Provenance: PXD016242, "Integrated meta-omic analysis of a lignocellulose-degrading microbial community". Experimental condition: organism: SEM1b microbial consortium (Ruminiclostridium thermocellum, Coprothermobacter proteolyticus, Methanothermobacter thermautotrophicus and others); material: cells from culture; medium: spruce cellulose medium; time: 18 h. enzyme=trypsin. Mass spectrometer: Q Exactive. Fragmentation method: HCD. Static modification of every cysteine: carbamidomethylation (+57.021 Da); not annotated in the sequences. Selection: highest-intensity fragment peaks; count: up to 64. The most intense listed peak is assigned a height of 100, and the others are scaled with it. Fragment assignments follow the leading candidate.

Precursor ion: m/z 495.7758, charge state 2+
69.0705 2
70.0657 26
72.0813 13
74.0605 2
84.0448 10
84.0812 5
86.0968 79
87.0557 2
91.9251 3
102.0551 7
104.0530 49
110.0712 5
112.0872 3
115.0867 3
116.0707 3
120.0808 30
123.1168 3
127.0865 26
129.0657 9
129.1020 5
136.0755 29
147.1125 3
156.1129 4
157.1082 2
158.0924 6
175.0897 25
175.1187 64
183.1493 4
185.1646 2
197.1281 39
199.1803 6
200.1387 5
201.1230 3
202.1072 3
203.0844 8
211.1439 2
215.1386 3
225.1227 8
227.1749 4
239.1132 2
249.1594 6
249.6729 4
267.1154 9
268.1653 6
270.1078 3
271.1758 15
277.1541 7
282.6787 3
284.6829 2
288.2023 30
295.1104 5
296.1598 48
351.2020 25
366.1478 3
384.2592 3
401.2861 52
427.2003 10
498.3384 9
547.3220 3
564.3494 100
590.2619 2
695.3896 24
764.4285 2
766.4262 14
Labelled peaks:
175.1187  y1 +R
288.2023  y2 +I
401.2861  y3 +L
564.3494  y4 +Y
282.6787  y4^2
695.3896  y5 +M
766.4262  y6 +A
225.1227  b2 +[Gln->pyro-Glu]-QI
296.1598  b3 +A
427.2003  b4 +M
590.2619  b5 +Y
157.1082  y1-H2O
158.0924  y1-NH3
271.1758  y2-NH3
384.2592  y3-NH3
547.3220  y4-NH3
84.0448  a1
197.1281  a2
268.1653  a3
175.0897  internal AM-CO
199.1803  internal LI-CO
203.0844  internal AM
227.1749  internal LI
249.1594  internal YL-CO
267.1154  internal MY-CO
277.1541  internal YL
295.1104  internal MY
366.1478  internal AMY
86.0968  imm(L/I)
104.0530  imm(M)
112.0872  imm(R-NH3)
136.0755  imm(Y)
Best hit: [Gln->pyro-Glu]-QIAMYLIR (prob. 0.99)
PTMs: cyclisation to pyroglutamate on the N-terminus; Precursor mass error: +0.2 ppm; Bonds covered: 6 of 7; Species: Coprothermobacter proteolyticus; Residues whose order the peaks leave open: Q1-I2